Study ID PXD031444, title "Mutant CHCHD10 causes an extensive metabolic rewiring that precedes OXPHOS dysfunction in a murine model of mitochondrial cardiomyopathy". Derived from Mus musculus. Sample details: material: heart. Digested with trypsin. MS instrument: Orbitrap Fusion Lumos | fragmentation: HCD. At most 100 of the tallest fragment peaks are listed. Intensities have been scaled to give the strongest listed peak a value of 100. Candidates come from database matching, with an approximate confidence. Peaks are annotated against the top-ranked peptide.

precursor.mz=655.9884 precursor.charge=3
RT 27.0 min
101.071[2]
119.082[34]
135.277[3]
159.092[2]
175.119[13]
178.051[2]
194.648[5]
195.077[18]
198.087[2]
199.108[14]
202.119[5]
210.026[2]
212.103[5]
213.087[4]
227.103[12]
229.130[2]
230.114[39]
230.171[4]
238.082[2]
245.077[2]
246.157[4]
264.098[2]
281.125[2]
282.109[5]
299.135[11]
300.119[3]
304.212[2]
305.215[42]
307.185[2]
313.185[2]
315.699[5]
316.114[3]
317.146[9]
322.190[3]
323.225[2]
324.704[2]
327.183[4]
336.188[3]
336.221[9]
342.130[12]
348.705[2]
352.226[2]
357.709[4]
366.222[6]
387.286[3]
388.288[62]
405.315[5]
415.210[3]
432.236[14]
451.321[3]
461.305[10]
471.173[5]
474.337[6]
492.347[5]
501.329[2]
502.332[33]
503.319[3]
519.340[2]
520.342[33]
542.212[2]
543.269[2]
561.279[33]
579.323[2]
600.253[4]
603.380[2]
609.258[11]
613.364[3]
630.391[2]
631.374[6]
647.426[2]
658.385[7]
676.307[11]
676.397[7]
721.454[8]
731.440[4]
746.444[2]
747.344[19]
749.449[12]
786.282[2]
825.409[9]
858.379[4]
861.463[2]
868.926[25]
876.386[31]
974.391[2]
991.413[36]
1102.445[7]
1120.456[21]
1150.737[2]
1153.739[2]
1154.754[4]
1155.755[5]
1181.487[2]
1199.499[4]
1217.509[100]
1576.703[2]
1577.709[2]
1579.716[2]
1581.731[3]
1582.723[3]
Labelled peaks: 175.119: y(1) +R; 246.157: y(2) +A; 432.236: y(3) +W; 561.279: y(4) +E; 676.307: y(5) +D; 747.344: y(6) +A; 876.386: y(7) +E; 991.413: y(8) +D; 1120.456: y(9) +E; 1217.509: y(10) +P; 609.258: y(10)^2; 825.409: y(11)^2 +K(tmtpro); 868.926: y(12)^2 +S; 230.114: b(2) +TQ; 317.146: b(3) +S; 749.449: b(4) +K(tmtpro); 229.130: y(2)-NH3; 415.210: y(3)-NH3; 543.269: y(4)-H2O; 858.379: y(7)-H2O; 974.391: y(8)-NH3; 1102.445: y(9)-H2O; 1199.499: y(10)-H2O; 600.253: y(10)-H2O^2; 212.103: b(2)-H2O; 213.087: b(2)-NH3; 299.135: b(3)-H2O; 300.119: b(3)-NH3; 731.440: b(4)-H2O; 366.222: b(4)-H2O^2; 202.119: a(2); 721.454: a(4); 199.108: int. PE-CO; 227.103: int. PE; 245.077: int. ED; 316.114: int. DEA; 342.130: int. PED; 471.173: int. PEDE; 492.347: int. SK(tmtpro)-CO; 502.332: int. SK(tmtpro)-H2O; 520.342: int. SK(tmtpro); 542.212: int. PEDEA; 101.071: immonium Q; 159.092: immonium W; 305.215: whole tag
Top hit: TQSK(tmtpro)PEDEADEWAR - 0.99
Matched intensity: 69% | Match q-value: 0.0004 | Protein: LIM domain-binding protein 3 (Ldb3, Q9JKS4) | Precursor neutral mass: 1964.943 Da | Order taken from the database: T1-Q2